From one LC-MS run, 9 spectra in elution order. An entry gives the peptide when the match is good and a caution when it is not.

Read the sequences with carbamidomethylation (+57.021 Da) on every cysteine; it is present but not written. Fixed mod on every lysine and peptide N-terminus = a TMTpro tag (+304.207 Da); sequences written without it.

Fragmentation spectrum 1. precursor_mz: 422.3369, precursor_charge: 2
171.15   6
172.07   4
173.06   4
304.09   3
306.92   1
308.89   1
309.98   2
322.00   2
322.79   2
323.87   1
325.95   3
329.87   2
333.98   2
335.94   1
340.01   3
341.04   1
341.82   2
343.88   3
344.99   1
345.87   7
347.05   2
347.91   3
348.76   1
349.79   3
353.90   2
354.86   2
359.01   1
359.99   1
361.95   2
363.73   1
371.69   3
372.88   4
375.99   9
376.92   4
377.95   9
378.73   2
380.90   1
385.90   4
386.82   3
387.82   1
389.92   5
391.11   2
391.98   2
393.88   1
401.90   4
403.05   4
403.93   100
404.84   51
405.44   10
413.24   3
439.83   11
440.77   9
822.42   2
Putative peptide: no confident match

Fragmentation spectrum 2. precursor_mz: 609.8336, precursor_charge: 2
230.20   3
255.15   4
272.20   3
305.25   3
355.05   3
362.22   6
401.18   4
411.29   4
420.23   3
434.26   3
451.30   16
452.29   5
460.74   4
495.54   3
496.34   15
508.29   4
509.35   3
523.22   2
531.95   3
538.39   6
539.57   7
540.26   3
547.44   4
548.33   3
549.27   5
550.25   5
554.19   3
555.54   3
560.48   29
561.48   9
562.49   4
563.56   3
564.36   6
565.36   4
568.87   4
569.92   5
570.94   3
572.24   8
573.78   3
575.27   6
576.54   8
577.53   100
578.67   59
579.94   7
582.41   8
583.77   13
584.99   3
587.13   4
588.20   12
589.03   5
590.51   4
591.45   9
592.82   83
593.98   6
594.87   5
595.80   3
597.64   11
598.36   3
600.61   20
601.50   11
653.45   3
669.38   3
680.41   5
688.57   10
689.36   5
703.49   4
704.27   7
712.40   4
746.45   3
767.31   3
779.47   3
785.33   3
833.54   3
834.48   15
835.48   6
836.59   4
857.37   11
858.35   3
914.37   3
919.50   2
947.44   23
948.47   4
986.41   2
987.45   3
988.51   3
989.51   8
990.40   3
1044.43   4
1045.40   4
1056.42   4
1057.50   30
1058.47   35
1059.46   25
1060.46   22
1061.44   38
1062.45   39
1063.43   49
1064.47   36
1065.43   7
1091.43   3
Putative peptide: unknown

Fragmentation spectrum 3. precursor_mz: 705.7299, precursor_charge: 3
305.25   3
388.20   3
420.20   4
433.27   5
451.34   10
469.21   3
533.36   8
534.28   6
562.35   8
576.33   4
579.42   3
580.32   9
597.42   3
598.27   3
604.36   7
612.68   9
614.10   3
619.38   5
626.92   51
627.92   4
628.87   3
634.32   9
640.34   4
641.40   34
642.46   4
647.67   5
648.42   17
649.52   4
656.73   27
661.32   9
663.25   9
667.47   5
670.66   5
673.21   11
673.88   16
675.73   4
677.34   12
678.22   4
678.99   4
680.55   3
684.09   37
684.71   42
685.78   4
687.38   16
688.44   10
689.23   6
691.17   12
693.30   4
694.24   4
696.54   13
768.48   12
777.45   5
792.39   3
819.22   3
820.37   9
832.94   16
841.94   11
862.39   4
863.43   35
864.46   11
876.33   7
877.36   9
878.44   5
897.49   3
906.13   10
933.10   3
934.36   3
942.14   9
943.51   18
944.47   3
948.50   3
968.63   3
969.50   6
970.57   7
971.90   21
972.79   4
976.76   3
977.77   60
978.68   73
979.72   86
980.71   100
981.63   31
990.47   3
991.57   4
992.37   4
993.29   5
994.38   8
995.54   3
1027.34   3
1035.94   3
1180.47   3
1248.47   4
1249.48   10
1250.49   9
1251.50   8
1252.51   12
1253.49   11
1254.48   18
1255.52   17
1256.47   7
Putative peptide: QEEEKPGEEK, likely, 80%; else another sequence or form, long shot, 20%
Interpreted peaks: {"y(1)": 451.34, "y(2)": 580.32, "y(5)": 863.43, "y(6)++": 648.42, "y(8)++": 777.45, "y(9)++": 841.94, "b(3)": 691.17, "b(4)": 820.37, "b(5)": 1252.51, "b(5)++": 626.92, "b(3)-H2O": 673.21, "a(3)": 663.25, "b(8)++ or y(8)-H2O++": 768.48, "b(9)++ or y(9)-H2O++": 832.94, "y(5) 13C": 864.46, "b(5) 13C": 1253.49}

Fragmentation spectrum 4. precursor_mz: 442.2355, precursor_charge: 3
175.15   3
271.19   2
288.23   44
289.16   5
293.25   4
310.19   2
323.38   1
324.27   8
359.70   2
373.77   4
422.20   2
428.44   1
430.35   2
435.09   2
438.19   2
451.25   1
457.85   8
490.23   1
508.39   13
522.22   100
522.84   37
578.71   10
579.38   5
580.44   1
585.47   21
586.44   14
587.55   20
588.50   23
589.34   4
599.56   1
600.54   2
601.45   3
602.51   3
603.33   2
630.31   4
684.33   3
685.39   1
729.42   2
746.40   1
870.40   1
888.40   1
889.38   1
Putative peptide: no reliable match

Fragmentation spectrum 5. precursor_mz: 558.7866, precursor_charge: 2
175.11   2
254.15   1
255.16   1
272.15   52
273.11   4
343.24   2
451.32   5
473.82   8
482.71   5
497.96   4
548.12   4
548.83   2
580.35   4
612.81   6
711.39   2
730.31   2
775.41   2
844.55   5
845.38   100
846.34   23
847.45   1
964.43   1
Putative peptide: unidentified

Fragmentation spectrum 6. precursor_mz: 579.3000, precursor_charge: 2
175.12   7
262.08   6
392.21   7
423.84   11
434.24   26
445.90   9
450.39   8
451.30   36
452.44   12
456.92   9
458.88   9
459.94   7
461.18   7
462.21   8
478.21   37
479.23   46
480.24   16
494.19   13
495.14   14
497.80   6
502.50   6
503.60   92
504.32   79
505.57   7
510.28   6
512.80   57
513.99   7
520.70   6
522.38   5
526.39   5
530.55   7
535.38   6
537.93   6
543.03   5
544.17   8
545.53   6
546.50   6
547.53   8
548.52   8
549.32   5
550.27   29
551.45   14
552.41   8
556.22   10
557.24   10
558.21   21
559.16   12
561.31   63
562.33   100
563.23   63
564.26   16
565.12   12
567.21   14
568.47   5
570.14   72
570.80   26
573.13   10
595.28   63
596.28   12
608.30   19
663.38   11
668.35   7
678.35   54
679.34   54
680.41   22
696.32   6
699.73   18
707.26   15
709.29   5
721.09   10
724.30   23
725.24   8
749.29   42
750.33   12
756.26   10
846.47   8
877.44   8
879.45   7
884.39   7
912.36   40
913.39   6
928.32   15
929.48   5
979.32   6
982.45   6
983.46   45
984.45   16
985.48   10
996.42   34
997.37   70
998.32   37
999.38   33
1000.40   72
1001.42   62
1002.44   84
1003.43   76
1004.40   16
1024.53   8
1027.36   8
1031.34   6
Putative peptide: EEDAPHR, likely, 80%; else another sequence or form, long shot, 20%
Interpreted peaks: {"y(1)": 175.12, "y(4)": 480.24, "y(5)": 595.28, "y(6)": 724.30, "b(1)": 434.24, "b(3)": 678.35, "b(4)": 749.29, "b(5)": 846.47, "b(6)": 983.46, "y(3)-NH3": 392.21, "y(6)-NH3": 707.26, "a(2)": 535.38, "precursor-H2O++": 570.14, "y(5) 13C": 596.28, "y(6) 13C": 725.24, "b(4) 13C": 750.33, "b(6) 13C": 984.45}

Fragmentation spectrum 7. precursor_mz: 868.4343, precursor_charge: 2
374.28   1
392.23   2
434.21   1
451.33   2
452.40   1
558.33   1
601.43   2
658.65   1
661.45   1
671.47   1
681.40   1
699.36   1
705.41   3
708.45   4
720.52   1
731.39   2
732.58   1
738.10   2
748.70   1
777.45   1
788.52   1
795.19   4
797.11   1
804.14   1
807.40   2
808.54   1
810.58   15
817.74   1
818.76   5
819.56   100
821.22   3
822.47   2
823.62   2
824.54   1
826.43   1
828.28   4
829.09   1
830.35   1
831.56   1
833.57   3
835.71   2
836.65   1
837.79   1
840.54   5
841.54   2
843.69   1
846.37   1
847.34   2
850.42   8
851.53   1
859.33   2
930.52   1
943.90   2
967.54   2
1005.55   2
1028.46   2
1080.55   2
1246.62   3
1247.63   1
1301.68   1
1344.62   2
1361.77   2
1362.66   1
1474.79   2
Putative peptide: SPS(+79.97)LGSDLTFATR, likely, 80%; else S(+79.97)PSLGSDLTFATR, long shot, 10%
Interpreted peaks (first sequence): {"y(6)": 708.45, "y(12)": 1344.62, "b(1)": 392.23, "y(12)-H3PO4": 1246.62, "b(3)-H3PO4": 558.33, "b(4)-H3PO4": 671.47, "b(7)-H3PO4": 930.52, "precursor-H3PO4++": 819.56, "precursor-H2O++": 859.33, "y(12)-H3PO4 13C": 1247.63}

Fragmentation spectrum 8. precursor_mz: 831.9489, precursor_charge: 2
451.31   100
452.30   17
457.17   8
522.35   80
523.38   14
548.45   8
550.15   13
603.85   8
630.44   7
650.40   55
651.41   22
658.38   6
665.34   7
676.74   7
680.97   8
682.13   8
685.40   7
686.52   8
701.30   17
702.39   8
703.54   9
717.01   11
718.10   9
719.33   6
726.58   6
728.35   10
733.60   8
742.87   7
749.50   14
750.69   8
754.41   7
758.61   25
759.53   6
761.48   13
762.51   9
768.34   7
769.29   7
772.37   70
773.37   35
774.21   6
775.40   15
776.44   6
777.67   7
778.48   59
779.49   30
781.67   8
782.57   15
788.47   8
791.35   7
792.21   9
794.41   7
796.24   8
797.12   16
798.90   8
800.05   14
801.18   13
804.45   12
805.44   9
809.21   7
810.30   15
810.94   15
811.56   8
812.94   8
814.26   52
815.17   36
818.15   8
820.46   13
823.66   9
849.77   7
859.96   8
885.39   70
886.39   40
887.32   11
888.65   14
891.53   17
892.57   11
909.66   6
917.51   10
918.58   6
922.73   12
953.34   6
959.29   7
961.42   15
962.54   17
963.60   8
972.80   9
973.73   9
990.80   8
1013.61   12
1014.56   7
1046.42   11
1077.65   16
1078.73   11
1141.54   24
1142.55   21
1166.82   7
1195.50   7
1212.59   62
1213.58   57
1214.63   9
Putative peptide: unidentified

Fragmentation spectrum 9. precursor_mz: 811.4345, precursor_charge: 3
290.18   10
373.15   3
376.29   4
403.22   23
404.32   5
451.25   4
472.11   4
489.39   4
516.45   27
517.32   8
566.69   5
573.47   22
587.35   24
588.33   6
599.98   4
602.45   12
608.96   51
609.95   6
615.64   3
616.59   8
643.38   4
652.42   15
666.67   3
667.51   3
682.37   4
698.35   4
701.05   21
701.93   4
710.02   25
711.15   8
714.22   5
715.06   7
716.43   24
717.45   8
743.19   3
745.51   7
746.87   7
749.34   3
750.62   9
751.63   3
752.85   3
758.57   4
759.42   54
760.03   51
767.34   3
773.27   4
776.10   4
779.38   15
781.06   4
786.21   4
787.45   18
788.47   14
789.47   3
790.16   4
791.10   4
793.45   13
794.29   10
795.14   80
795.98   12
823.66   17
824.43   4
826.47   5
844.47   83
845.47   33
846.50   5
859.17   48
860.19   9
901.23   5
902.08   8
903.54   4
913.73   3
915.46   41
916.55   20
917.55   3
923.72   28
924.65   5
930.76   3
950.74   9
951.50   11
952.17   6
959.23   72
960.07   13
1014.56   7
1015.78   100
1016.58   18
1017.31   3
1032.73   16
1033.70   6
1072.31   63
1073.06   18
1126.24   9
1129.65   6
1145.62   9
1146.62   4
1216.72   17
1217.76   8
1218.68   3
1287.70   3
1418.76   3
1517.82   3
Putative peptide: ALINADELASDVAGAEALLDR via the M+1 peak, very likely, 90%
Interpreted peaks: {"y(2)": 290.18, "y(3)": 403.22, "y(5)": 587.35, "y(7)": 787.45, "y(8)": 844.47, "y(9)": 915.46, "y(11)": 1129.65, "y(12)": 1216.72, "y(12)++": 608.96, "y(13)": 1287.70, "y(14)++": 701.05, "b(1)": 376.29, "b(2)": 489.39, "b(3)": 602.45, "y(6)-H2O": 698.35, "y(8)-H2O": 826.47, "y(4) or b(7)++": 516.45, "y(6) or b(4)": 716.43, "y(3) 13C": 404.32, "y(5) 13C": 588.33, "y(8) 13C": 845.47, "y(9) 13C": 916.55, "y(12) 13C": 1217.76}

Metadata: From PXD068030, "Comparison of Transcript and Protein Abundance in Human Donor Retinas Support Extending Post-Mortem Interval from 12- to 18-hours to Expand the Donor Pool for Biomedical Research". The specimen is from Homo sapiens. Sample conditions: material: retina (macular punch inferior to fovea); mixed in multiplex: post-mortem interval 12 h and 18 h, 7 donors; fraction: high pH fraction 20% acetonitrile. Proteins were cut into peptides with trypsin. Instrument: Orbitrap Eclipse, CID. Fragment masses are of low resolution, good to about 0.5 m/z.